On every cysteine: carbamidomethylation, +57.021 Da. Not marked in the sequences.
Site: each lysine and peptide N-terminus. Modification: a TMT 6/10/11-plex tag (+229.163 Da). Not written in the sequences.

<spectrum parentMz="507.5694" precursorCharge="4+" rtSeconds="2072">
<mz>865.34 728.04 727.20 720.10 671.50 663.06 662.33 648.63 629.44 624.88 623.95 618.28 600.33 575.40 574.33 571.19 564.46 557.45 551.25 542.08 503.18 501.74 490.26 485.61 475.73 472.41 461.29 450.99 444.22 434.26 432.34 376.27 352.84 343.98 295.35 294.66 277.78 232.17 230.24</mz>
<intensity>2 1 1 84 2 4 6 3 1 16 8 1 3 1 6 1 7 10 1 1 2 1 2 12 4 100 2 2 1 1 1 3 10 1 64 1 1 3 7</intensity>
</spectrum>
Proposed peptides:
  SSGIPVKPVN(+0.98)GRK [almost certain, 99%]
Mods: deamidation on N10 | Calculated mass: 2026.2507 Da | Precursor mass error: -1.1 ppm | Matched intensity: 51% | Bonds covered: 5 of 12 | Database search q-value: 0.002
Interpreted peaks:
m/z 720.10: b_10^2
m/z 295.35: y_3^2
m/z 485.61: y_9^3
m/z 352.84: y_4^2
m/z 564.46: b_7^2
m/z 662.33: b_9^2
m/z 574.33: b_4
m/z 503.18: precursor-H2O^4
m/z 461.29: b_3
m/z 575.40: b_4 isotope

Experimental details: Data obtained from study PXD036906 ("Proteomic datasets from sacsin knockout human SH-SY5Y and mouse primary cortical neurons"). Biological source: Mus musculus. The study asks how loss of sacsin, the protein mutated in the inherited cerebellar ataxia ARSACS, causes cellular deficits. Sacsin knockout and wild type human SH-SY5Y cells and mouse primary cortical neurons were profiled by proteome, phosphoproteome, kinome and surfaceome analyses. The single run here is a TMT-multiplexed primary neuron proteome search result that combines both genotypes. Digested with trypsin. Fragmentation mode: CID. Fragment tolerance: 0.5 m/z.